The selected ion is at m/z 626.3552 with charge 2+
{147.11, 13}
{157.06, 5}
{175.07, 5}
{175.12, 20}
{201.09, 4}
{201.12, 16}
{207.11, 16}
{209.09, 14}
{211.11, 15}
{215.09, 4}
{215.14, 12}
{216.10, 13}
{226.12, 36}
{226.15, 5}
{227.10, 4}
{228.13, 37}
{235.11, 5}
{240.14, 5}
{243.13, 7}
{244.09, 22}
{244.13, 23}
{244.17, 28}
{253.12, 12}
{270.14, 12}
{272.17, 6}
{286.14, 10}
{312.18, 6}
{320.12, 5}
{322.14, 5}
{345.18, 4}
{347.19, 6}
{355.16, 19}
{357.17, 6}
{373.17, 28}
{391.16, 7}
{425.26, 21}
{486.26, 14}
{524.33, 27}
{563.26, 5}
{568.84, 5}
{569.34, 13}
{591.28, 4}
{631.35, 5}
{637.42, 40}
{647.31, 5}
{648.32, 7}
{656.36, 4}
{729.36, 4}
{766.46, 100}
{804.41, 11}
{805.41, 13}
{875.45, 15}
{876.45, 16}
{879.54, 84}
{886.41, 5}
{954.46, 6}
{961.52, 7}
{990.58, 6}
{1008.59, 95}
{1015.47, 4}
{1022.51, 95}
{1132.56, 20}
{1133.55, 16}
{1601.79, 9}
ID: DKEIELVIHR
Certainty: 0.99
Mods: none
Calculated mass: 1250.6983 Da
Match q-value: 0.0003
Organism: Homo sapiens
Precursor neutral mass: 1250.696 Da
Annotated peaks:
y1	175.12
internal EI-CO	215.14
b2-H2O	226.12
b2-NH3	227.10
internal EI	243.13
b2	244.13
y2	312.18
a3	345.18
b3-H2O	355.16
b3	373.17
y3	425.26
b4	486.26
y4	524.33
y9^2	568.84
y5	637.42
y6	766.46
y7	879.54
y8-H2O	990.58
y8	1008.59

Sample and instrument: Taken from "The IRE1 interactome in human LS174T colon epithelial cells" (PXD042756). Sample origin: Homo sapiens. Experimental condition: strain: LS174T; material: colon epithelial cell line. Digestion protease: trypsin. Instrument used: Q Exactive. Processing: isotope clusters collapsed and converted to charge 1; other peaks left as measured.